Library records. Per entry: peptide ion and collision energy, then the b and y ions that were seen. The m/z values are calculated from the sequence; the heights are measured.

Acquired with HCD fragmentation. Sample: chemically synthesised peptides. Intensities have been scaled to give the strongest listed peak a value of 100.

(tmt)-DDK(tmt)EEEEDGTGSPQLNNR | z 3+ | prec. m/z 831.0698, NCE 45
175.119 -> I=58 [y1]
289.162 -> I=16 [y2]
345.197 -> I=47 [b1]
403.205 -> I=10 [y3]
460.224 -> I=94 [b2]
473.766 -> I=23 [b4(2+)]
516.289 -> I=20 [y4]
538.287 -> I=30 [b5(2+)]
602.809 -> I=31 [b6(2+)]
644.347 -> I=10 [y5]
667.330 -> I=33 [b7(2+)]
724.843 -> I=55 [b8(2+)]
741.400 -> I=39 [y6]
753.354 -> I=17 [b9(2+)]
803.878 -> I=6 [b10(2+)]
828.432 -> I=10 [y7]
832.389 -> I=12 [b11(2+)]
885.454 -> I=11 [y8]
1043.523 -> I=100 [y10]
1158.550 -> I=11 [y11]

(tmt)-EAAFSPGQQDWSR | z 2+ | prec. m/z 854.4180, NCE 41
175.119 -> I=53 [y1]
262.151 -> I=15 [y2]
359.213 -> I=83 [b1]
430.250 -> I=72 [b2]
448.230 -> I=100 [y3]
501.287 -> I=85 [b3]
563.257 -> I=9 [y4]
648.355 -> I=53 [b4]
735.387 -> I=44 [b5]
819.374 -> I=3 [y6]
832.440 -> I=1 [b6]
876.396 -> I=5 [y7]
889.462 -> I=6 [b7]
973.449 -> I=23 [y8]
1017.520 -> I=4 [b8]
1060.481 -> I=9 [y9]
1145.579 -> I=1 [b9]
1207.549 -> I=6 [y10]
1260.606 -> I=4 [b10]
1278.586 -> I=6 [y11]
1349.623 -> I=10 [y12]

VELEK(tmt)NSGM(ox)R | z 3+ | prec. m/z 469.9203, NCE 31
175.119 -> I=14 [y1]
229.118 -> I=55 [b2]
342.202 -> I=4 [b3]
379.176 -> I=8 [y3]
466.208 -> I=9 [y4]
469.258 -> I=99 [y6(2+)]
515.293 -> I=5 [b7(2+)]
533.779 -> I=38 [y7(2+)]
580.251 -> I=15 [y5]
590.321 -> I=100 [y8(2+)]
654.843 -> I=45 [y9(2+)]